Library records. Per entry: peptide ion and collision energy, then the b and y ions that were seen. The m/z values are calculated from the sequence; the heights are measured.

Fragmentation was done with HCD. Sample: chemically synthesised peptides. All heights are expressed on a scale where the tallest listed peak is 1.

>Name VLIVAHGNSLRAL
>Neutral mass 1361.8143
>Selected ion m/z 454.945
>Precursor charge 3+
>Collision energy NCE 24
ProductMz	rel. int.	annotation
132.102	0.01	y(1)
203.139	0.01	y(2)
213.160	0.19	b(2)
326.244	0.02	b(3)
359.240	0.01	y(3)
434.243	0.09	y(8) 2+
446.256	0.01	b(9) 2+
469.762	0.13	y(9) 2+
472.324	0.01	y(4)
519.296	0.22	y(10) 2+
559.356	0.01	y(5)
575.838	1.00	y(11) 2+
632.380	0.25	y(12) 2+
673.399	0.01	y(6)
730.421	0.05	y(7)
867.480	0.02	y(8)
938.517	0.02	y(9)
1037.585	0.01	y(10)
$$$$

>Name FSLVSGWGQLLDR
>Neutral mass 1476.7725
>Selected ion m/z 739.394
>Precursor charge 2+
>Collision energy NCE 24
ProductMz	rel. int.	annotation
175.119	0.05	y(1)
235.108	0.07	b(2)
290.146	0.11	y(2)
348.192	0.25	b(3)
403.230	0.07	y(3)
447.260	0.18	b(4)
516.314	0.05	y(4)
534.292	0.04	b(5)
565.801	0.05	y(10) 2+
591.314	0.03	b(6)
622.343	0.09	y(11) 2+
644.373	0.05	y(5)
665.859	0.01	y(12) 2+
701.394	0.36	y(6)
777.393	0.04	b(7)
834.414	0.01	b(8)
887.473	0.19	y(7)
944.495	0.38	y(8)
962.473	0.02	b(9)
1031.527	1.00	y(9)
1075.557	0.02	b(10)
1130.595	0.24	y(10)
1188.641	0.03	b(11)
1243.679	0.03	y(11)
1330.711	0.02	y(12)
$$$$

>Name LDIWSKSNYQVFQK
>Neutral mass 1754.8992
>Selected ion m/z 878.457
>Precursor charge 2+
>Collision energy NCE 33
ProductMz	rel. int.	annotation
147.113	0.30	y(1)
229.118	0.55	b(2)
275.171	0.34	y(2)
342.202	0.49	b(3)
422.240	1.00	y(3)
521.308	0.32	y(4)
528.282	0.25	b(4)
571.304	0.11	y(9) 2+
614.820	0.20	y(10) 2+
615.314	0.26	b(5)
618.306	0.04	b(10) 2+
649.367	0.17	y(5)
707.859	0.33	y(11) 2+
743.409	0.03	b(6)
764.401	0.31	y(12) 2+
812.430	0.24	y(6)
821.915	0.10	y(13) 2+
830.441	0.13	b(7)
926.473	0.28	y(7)
944.484	0.05	b(8)
1013.505	0.84	y(8)
1107.547	0.16	b(9)
1141.600	0.44	y(9)
1228.632	0.88	y(10)
1235.605	0.10	b(10)
1334.674	0.11	b(11)
1414.711	0.19	y(11)
1481.742	0.03	b(12)
$$$$

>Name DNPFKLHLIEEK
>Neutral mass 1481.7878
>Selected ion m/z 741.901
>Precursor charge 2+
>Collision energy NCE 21
ProductMz	rel. int.	annotation
147.113	0.04	y(1)
230.077	0.06	b(2)
276.155	0.22	y(2)
405.198	0.07	y(3)
474.198	0.05	b(4)
604.327	0.05	b(10) 2+
627.366	0.89	y(10) 2+
631.366	0.04	y(5)
668.848	0.29	b(11) 2+
684.388	1.00	y(11) 2+
768.425	0.14	y(6)
852.436	0.04	b(7)
881.509	0.20	y(7)
1009.604	0.05	y(8)
1078.604	0.07	b(9)
1207.647	0.17	b(10)
$$$$

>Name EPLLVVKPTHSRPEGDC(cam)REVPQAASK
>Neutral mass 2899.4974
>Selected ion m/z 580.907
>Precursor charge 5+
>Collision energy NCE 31
ProductMz	rel. int.	annotation
147.113	0.08	y(1)
227.103	0.01	b(2)
234.145	0.12	y(2)
301.169	0.01	y(6) 2+
305.182	0.04	y(3)
340.187	0.01	b(3)
376.219	0.03	y(4)
453.270	0.01	b(12) 3+
453.271	0.01	b(4)
504.278	0.01	y(5)
515.244	0.01	y(14) 3+
573.290	0.65	y(10) 2+
596.288	0.05	y(16) 3+
601.330	0.04	y(6)
641.974	0.06	y(17) 3+
659.314	0.02	y(12) 2+
675.657	0.06	y(18) 3+
708.008	1.00	y(19) 3+
750.706	0.20	y(20) 3+
772.362	0.01	y(14) 2+
783.729	0.10	y(21) 3+
799.750	0.01	b(21) 3+
816.752	0.05	y(22) 3+
854.447	0.01	y(23) 3+
1061.508	0.02	y(19) 2+
$$$$

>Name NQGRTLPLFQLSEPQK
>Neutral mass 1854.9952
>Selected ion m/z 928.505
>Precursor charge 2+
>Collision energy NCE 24
ProductMz	rel. int.	annotation
147.113	0.06	y(1)
372.224	1.00	y(3)
501.267	0.07	y(4)
557.279	0.04	b(5)
578.317	0.06	b(10) 2+
588.299	0.14	y(5)
670.363	0.23	b(6)
701.383	0.09	y(6)
829.441	0.08	y(7)
855.452	0.12	b(15) 2+
871.483	0.05	y(15) 2+
1027.568	0.10	b(9)
1155.627	0.11	b(10)
1186.647	0.18	y(10)
1268.711	0.13	b(11)
1355.743	0.09	b(12)
1484.786	0.90	b(13)
1709.897	0.04	b(15)
$$$$

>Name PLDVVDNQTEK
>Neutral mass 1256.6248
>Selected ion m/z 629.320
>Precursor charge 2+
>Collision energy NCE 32
ProductMz	rel. int.	annotation
147.113	0.71	y(1)
211.144	0.49	b(2)
326.171	1.00	b(3)
377.203	0.15	y(3)
417.204	0.11	y(7) 2+
425.239	0.41	b(4)
619.305	0.32	y(5)
734.332	0.41	y(6)
833.400	0.61	y(7)
932.468	0.39	y(8)
1047.495	0.79	y(9)
1160.579	0.43	y(10)
$$$$

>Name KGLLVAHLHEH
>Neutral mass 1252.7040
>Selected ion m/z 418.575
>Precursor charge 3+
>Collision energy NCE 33
ProductMz	rel. int.	annotation
156.077	1.00	y(1)
186.124	0.03	b(2)
211.593	0.02	y(3) 2+
285.119	0.32	y(2)
299.208	0.05	b(3)
336.664	0.27	y(5) 2+
360.232	0.06	b(7) 2+
372.183	0.19	y(6) 2+
412.292	0.13	b(4)
416.774	0.01	b(8) 2+
421.717	0.17	y(7) 2+
422.178	0.44	y(3)
478.259	0.14	y(8) 2+
485.303	0.03	b(9) 2+
511.360	0.07	b(5)
534.801	0.04	y(9) 2+
535.262	0.35	y(4)
549.825	0.01	b(10) 2+
563.312	0.13	y(10) 2+
582.397	0.13	b(6)
672.321	0.17	y(5)
719.456	0.05	b(7)
743.358	0.28	y(6)
832.540	0.06	b(8)
842.427	0.15	y(7)
955.511	0.05	y(8)
$$$$

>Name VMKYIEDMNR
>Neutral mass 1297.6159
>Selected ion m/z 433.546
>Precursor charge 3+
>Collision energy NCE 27
ProductMz	rel. int.	annotation
175.119	0.20	y(1)
210.605	0.04	y(3) 2+
231.116	0.08	b(2)
268.118	0.04	y(4) 2+
289.162	0.28	y(2)
359.211	0.03	b(3)
389.182	0.02	y(6) 2+
420.202	0.40	y(3)
522.274	0.19	b(4)
534.761	0.73	y(8) 2+
535.229	0.90	y(4)
600.281	0.68	y(9) 2+
635.359	0.08	b(5)
664.272	0.66	y(5)
777.356	0.50	y(6)
940.419	1.00	y(7)
1068.514	0.05	y(8)
$$$$

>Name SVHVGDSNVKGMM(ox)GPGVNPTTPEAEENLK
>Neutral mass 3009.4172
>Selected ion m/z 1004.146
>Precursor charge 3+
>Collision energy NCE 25
ProductMz	rel. int.	annotation
147.113	0.08	y(1)
324.167	0.82	b(3)
374.240	0.09	y(3)
423.235	0.38	b(4)
480.257	0.07	b(5)
503.282	0.15	y(4)
595.283	0.12	b(6)
614.806	0.19	y(11) 2+
632.325	0.07	y(5)
703.362	0.10	y(6)
785.361	0.09	b(16) 2+
796.358	0.10	b(8)
798.399	0.21	y(15) 2+
826.910	0.12	y(16) 2+
834.895	0.45	b(17) 2+
891.917	0.62	b(18) 2+
895.427	0.24	b(9)
929.457	0.70	y(8)
940.443	0.15	b(19) 2+
990.967	0.07	b(20) 2+
1030.505	0.19	y(9)
1041.491	0.19	b(21) 2+
1131.553	0.10	y(10)
1165.062	0.07	y(22) 2+
1208.578	0.06	y(23) 2+
1228.606	1.00	y(11)
1294.602	0.35	y(25) 2+
1342.649	0.44	y(12)
1344.136	0.16	y(26) 2+
1358.619	0.10	b(13)
1415.641	0.08	b(14)
1441.717	0.08	y(13)
$$$$

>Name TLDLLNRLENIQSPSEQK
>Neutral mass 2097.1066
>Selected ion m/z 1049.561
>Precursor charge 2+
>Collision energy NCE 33
ProductMz	rel. int.	annotation
147.113	0.09	y(1)
215.139	0.07	b(2)
275.171	0.26	y(2)
330.166	0.18	b(3)
404.214	0.09	y(3)
443.250	0.07	b(4)
491.246	0.08	y(4)
556.334	0.02	b(5)
588.299	1.00	y(5)
591.828	0.05	b(10) 2+
648.370	0.02	b(11) 2+
675.331	0.57	y(6)
712.399	0.01	b(12) 2+
714.876	0.01	y(12) 2+
755.915	0.01	b(13) 2+
771.897	0.04	y(13) 2+
803.389	0.17	y(7)
826.478	0.11	b(7)
828.439	0.02	y(14) 2+
884.981	0.31	y(15) 2+
916.473	0.10	y(8)
939.562	0.08	b(8)
942.495	0.07	y(16) 2+
999.037	0.02	y(17) 2+
1030.516	0.12	y(9)
1068.605	0.27	b(9)
1159.559	0.04	y(10)
1182.648	0.26	b(10)
1272.643	0.03	y(11)
1295.732	0.28	b(11)
1423.790	0.44	b(12)
1510.822	0.42	b(13)
1542.787	0.05	y(13)
1694.907	0.02	b(15)
1823.950	0.06	b(16)
$$$$

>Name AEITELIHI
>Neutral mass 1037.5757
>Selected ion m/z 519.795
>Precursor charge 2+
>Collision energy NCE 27
ProductMz	rel. int.	annotation
132.102	0.01	y(1)
201.087	0.97	b(2)
269.161	0.60	y(2)
314.171	0.11	b(3)
363.213	0.06	y(6) 2+
382.245	0.14	y(3)
415.219	0.06	b(4)
419.755	0.11	y(7) 2+
454.248	0.01	b(8) 2+
495.329	0.15	y(4)
544.261	0.02	b(5)
624.372	0.33	y(5)
657.345	0.02	b(6)
725.419	1.00	y(6)
838.503	0.68	y(7)
907.488	0.01	b(8)
967.546	0.02	y(8)
$$$$

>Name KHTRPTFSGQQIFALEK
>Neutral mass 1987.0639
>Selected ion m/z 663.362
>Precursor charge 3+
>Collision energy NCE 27
ProductMz	rel. int.	annotation
147.113	0.54	y(1)
276.155	0.13	y(2)
389.239	0.09	y(3)
460.277	0.09	y(4)
478.259	0.06	b(8) 2+
506.770	0.06	b(9) 2+
570.799	0.19	b(10) 2+
607.345	0.10	y(5)
634.828	0.35	b(11) 2+
691.370	0.23	b(12) 2+
720.429	0.20	y(6)
764.905	0.21	b(13) 2+
800.423	0.30	b(14) 2+
848.488	0.13	y(7)
856.965	0.15	b(15) 2+
861.962	0.78	y(15) 2+
868.479	0.08	b(7)
921.487	0.28	b(16) 2+
930.492	1.00	y(16) 2+
955.511	0.05	b(8)
1140.591	0.07	b(10)
$$$$